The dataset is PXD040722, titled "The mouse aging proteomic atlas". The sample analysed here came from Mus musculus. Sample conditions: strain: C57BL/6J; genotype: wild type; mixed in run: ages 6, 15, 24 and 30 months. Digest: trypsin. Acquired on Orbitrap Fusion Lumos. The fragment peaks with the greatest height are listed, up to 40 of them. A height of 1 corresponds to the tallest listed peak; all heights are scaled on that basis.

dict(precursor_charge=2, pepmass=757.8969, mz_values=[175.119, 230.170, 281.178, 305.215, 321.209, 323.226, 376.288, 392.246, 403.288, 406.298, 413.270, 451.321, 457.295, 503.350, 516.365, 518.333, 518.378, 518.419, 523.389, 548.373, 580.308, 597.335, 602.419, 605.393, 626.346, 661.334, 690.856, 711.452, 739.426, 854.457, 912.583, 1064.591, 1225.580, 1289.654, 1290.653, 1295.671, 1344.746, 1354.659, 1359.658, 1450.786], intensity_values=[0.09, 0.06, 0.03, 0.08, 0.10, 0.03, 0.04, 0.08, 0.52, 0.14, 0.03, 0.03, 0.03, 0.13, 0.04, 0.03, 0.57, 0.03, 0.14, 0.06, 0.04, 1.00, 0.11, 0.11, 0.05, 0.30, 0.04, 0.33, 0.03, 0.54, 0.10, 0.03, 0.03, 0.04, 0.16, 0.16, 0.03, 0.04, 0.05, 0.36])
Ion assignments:
* 597.335 = y5-CH4SO
* 854.457 = b5
* 661.334 = y5
* 175.119 = y1
* 392.246 = b1
* 305.215 = whole tag
* 626.346 = b3
* 1064.591 = b7
* 739.426 = b4
Ranking:
#1 [+304.2071]-SFSLDPLM[+15.9949]ER, 99%
Modified residues: a TMTpro tag on the N-terminus and oxidation on M8; Calculated mass: 1513.7771 Da; Error: +1.4 ppm; Matched intensity: 38%; Bond coverage: 6 of 9; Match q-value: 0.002; Protein: Tensin-2 (Tns2, Q8CGB6)